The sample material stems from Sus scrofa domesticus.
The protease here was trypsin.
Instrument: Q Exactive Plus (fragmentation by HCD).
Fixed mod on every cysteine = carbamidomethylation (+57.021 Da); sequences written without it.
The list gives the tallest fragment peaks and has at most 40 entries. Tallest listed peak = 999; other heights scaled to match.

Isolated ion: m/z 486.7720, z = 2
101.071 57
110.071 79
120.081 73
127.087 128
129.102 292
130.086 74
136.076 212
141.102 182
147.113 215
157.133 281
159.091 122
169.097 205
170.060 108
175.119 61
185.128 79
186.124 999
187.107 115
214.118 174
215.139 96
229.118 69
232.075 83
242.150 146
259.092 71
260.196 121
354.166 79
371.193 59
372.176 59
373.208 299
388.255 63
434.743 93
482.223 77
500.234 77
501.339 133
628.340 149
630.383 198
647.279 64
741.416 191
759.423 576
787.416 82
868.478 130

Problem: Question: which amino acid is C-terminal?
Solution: Residue: lysine (K).

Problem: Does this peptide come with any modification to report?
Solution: No.

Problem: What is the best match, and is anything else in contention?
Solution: NVEELQLK - 99%

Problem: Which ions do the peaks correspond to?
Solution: [(101.071, "immonium Q"), (129.102, "y1-H2O"), (130.086, "y1-NH3"), (147.113, "y1"), (186.124, "a2"), (214.118, "b2"), (229.118, "internal VE"), (242.150, "internal LQ"), (259.092, "internal EE"), (260.196, "y2"), (354.166, "internal EEL-H2O"), (371.193, "internal ELQ"), (372.176, "internal EEL"), (388.255, "y3"), (500.234, "internal EELQ"), (501.339, "y4"), (630.383, "y5"), (741.416, "y6-H2O"), (759.423, "y6")]

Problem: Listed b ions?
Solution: b2.